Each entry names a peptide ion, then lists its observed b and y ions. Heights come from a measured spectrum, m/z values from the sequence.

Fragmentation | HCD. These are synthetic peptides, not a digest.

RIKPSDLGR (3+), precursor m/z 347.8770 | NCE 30
175.119 29 y1
199.647 2 b3^2
232.140 36 y2
248.174 17 b4^2
270.192 29 b2
291.690 3 b5^2
322.672 23 y6^2
345.224 100 y3
349.203 10 b6^2
386.719 2 y7^2
398.287 81 b3
460.251 48 y4
547.283 75 y5
644.336 27 y6
697.399 4 b6
772.431 1 y7

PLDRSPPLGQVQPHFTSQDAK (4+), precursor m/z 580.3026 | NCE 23
218.150 43 y2
333.682 43 b6^2
382.208 43 b7^2
438.751 43 b8^2
515.751 14 y9^2
531.291 29 b10^2
583.969 14 y16^3
629.315 14 y11^2
701.020 29 b19^3
703.355 43 y19^3
721.855 100 y13^2
741.050 43 y20^3
778.397 29 y14^2
826.923 29 y15^2

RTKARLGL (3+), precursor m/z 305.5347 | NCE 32
132.102 39 y1
189.123 20 y2
229.148 8 b4^2
258.156 38 b2
302.207 6 y3
307.198 66 b5^2
363.740 6 b6^2
386.251 17 b3
392.251 31 b7^2
457.288 14 b4
458.309 39 y4
529.346 100 y5
657.441 4 y6
758.488 3 y7

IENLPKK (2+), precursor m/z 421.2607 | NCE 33
147.113 13 y1
243.134 23 b2
275.208 12 y2
357.177 13 b3
372.261 100 y3
485.345 12 y4
599.388 34 y5
728.430 49 y6

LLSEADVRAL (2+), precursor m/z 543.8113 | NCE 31
132.102 3 y1
227.175 15 b2
314.207 2 b3
322.690 2 y6^2
359.240 3 y3
458.309 34 y4
573.336 10 y5
644.373 22 y6
773.415 14 y7
860.447 100 y8
973.531 10 y9

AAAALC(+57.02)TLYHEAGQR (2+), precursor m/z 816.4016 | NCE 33
143.081 25 b2
175.119 15 y1
214.119 78 b3
285.156 76 b4
303.178 3 y2
360.199 15 y3
398.240 25 b5
430.704 2 y7^2
431.236 35 y4
487.246 6 y8^2
537.770 7 y9^2
558.270 5 b6
560.279 33 y5
617.785 32 y10^2
659.318 6 b7
665.316 2 b13^2
674.327 28 y11^2
697.338 71 y6
709.846 27 y12^2
745.364 29 y13^2
772.402 4 b8
780.883 8 y14^2
860.401 76 y7
935.466 3 b9
973.485 40 y8
1072.524 5 b10
1074.533 64 y9
1201.567 7 b11
1234.563 100 y10
1272.604 4 b12
1329.626 2 b13
1347.647 41 y11
1418.685 11 y12
1457.684 3 b14
1489.722 5 y13

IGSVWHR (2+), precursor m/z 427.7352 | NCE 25
171.113 18 b2
175.119 11 y1
258.145 12 b3
299.166 5 y4^2
312.178 13 y2
342.682 28 y5^2
357.213 1 b4
371.193 49 y6^2
498.257 50 y3
597.326 16 y4
680.352 3 b6
684.358 36 y5
741.379 100 y6

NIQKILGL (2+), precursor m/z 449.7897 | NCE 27
132.102 32 y1
189.123 52 y2
228.134 36 b2
302.207 10 y3
336.226 2 y6^2
356.193 10 b3
392.768 14 y7^2
415.292 5 y4
484.288 5 b4
543.386 35 y5
597.372 25 b5
671.445 100 y6
710.456 18 b6
767.477 9 b7
784.529 4 y7

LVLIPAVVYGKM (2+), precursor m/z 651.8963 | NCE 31
213.160 74 b2
278.153 2 y2
326.244 85 b3
335.175 5 y3
432.736 19 y8^2
439.328 6 b4
489.278 2 y9^2
498.238 14 y4
597.307 8 y5
696.375 3 y6
767.412 3 y7
864.465 100 y8
977.549 13 y9
1090.633 23 y10

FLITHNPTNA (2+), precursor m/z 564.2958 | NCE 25
204.098 72 y2
261.160 97 b2
374.244 9 b3
402.198 21 y4
434.220 13 y8^2
462.751 23 b8^2
516.241 7 y5
519.772 38 b9^2
653.300 12 y6
726.393 42 b6
754.348 36 y7
867.432 100 y8
924.494 88 b8
980.516 11 y9

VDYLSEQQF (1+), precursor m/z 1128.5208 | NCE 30
166.086 18 y1
215.103 13 b2
294.145 25 y2
378.166 100 b3
422.203 14 y3
491.250 17 b4
578.282 10 b5
707.325 12 b6
835.383 9 b7
963.442 6 b8

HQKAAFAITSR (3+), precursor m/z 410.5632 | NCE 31
175.119 20 y1
233.132 7 b4^2
238.645 3 y4^2
262.151 14 y2
266.125 26 b2
268.651 9 b5^2
342.185 6 b6^2
363.199 100 y3
377.703 4 b7^2
394.220 6 b3
465.257 7 b4
476.283 92 y4
482.782 1 y9^2
536.294 16 b5
547.320 97 y5
683.362 5 b6
694.388 24 y6
754.399 12 b7
765.425 10 y7
836.462 6 y8

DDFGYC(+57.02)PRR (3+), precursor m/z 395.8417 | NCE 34
175.119 64 y1
214.640 6 y3^2
231.061 15 b2
294.655 10 y4^2
376.187 19 y5^2
404.698 100 y6^2
428.273 8 y3
478.232 83 y7^2
535.745 12 y8^2
588.303 2 y4

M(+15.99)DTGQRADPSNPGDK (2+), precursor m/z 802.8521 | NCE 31
147.113 12 y1
262.140 9 y2
263.070 3 b2
319.161 3 y3
416.214 100 y4
530.257 9 y5
538.227 3 b10^2
671.821 68 y13^2
714.342 97 y7
776.336 3 b7
829.369 3 y8
891.362 85 b8
900.406 3 y9
1075.447 6 b10
1189.490 50 b11
1343.564 3 b13
1458.591 9 b14